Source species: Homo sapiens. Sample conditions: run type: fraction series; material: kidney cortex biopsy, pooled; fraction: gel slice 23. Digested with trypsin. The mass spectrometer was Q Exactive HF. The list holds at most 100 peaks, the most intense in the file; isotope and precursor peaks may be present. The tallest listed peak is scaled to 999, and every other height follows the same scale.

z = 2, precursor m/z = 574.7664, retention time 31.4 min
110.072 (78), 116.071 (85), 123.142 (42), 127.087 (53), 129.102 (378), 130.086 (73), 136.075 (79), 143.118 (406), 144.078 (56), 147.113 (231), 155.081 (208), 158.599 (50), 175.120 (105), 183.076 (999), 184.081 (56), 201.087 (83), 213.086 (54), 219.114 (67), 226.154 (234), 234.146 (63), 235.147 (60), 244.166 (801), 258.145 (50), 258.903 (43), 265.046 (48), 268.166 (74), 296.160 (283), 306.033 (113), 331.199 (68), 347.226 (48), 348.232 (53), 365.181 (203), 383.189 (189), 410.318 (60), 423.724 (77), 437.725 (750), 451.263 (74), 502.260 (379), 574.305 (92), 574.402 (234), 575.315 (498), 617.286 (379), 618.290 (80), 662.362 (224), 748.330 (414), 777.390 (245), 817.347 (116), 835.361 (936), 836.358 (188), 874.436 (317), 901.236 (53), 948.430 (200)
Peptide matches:
1. (ac)-TGLSMDGGGSPK (prob. 0.99)
Molecular formula: C46H77N13O19S
Bond coverage: 8 of 11
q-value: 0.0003
Protein: Sodium/potassium-transporting ATPase subunit gamma (FXYD2, P54710)
Organism: Homo sapiens
Neutral mass: 1147.518 Da
Fragment matches:
  116.071 a1
  129.102 y1-H2O
  130.086 y1-NH3
  147.113 y1
  183.076 b2-H2O
  184.081 b2-H2O 13C
  201.087 b2
  226.154 y2-H2O
  244.166 y2
  258.145 int. GLS
  296.160 b3-H2O
  331.199 y3
  383.189 b4-H2O
  502.260 y6
  617.286 y7
  618.290 y7 13C
  748.330 y8
  817.347 y9-H2O
  835.361 y9
  836.358 y9 13C